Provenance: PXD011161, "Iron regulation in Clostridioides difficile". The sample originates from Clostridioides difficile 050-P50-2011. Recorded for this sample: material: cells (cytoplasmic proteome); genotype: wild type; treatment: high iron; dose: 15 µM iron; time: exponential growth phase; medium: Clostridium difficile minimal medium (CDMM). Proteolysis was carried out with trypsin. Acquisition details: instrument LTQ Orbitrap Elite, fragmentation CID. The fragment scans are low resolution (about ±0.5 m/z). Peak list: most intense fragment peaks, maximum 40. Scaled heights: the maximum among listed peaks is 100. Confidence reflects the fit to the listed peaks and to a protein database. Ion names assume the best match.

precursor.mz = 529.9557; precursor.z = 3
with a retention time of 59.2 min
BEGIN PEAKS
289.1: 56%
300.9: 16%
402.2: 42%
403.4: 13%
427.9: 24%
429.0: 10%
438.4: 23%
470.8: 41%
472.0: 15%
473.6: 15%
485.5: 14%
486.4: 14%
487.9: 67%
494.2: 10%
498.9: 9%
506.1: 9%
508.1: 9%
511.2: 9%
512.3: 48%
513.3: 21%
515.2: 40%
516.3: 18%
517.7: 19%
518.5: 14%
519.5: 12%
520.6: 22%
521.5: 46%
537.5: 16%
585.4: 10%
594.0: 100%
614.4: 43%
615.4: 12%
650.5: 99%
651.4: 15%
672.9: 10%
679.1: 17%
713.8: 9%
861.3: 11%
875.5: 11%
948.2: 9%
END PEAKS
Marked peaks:
* 289.1 = y(3)
* 402.2 = y(4)
* 403.4 = y(4)+i
* 438.4 = b(7)^2
* 470.8 = y(9)^2
* 487.9 = b(8)^2
* 515.2 = y(5)
* 516.3 = y(5)+i
* 537.5 = b(9)^2
* 594.0 = b(10)^2
* 614.4 = y(6)
* 615.4 = y(6)+i
* 650.5 = b(11)^2
* 672.9 = y(12)^2
* 679.1 = b(12)^2
* 875.5 = b(7)
Matches:
#1 NEM(ox)KENIVVLLGGR (prob. 0.99)
Modifications: oxidation on M3
Molecular formula: C67H118N20O22S
Bond coverage: 8 of 13
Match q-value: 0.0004
Order taken from the database: N1-E2, M3-E5, N6-I7, G13-R14